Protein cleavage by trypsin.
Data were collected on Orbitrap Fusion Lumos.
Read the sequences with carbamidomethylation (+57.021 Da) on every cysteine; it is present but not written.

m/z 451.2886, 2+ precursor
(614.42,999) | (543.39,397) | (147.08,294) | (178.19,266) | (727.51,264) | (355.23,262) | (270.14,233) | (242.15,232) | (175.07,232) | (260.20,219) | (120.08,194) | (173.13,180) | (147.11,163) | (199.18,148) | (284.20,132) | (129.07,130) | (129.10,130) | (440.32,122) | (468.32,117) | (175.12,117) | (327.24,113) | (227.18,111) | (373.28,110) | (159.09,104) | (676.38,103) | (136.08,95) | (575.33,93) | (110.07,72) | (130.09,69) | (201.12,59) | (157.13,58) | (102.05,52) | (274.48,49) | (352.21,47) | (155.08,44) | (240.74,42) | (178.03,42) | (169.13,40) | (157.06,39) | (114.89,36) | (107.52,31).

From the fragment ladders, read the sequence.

The precursor is at m/z 451.2886, its charge is 2+, and its neutral mass is 900.563 Da.

The y series goes from the C-terminus, and its starting value is water plus a proton (19.018):
y1 147.11: +128.09 = K
y2 260.20: +113.09 = L/I
y3 373.28: +113.08 = L/I
y5 543.39: +170.11 = possibly A + V, or G + L/I (order not shown)
y6 614.42: +71.03 = A
y7 727.51: +113.09 = L/I
MH+ exceeds the last y ion by 174.06, corresponding to a gap consistent with S + S

Sequence with mass gaps: [gap 174.06]LA[gap 170.11]LLK. I and L are not distinguished.

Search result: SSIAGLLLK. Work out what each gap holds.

174.06 = SS (calculated 174.064)
170.11 = GL (calculated 170.106)
The peptide's calculated mass is 900.564 Da.

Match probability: 99%
Fragment assignments: int(AG) 129.07, y(1)-H2O 129.10, y(1)-NH3 130.09, a(2) 147.08, y(1) 147.11, b(2)-H2O 157.06, int(SI-CO) 173.13, b(2) 175.07, int(LL-CO) 199.18, int(SI) 201.12, int(LL) 227.18, int(IAG) 242.15, y(2) 260.20, b(3)-H2O 270.14, int(GLL) 284.20, int(IAGL) 355.23, y(3) 373.28, y(5) 543.39, y(6) 614.42, y(7) 727.51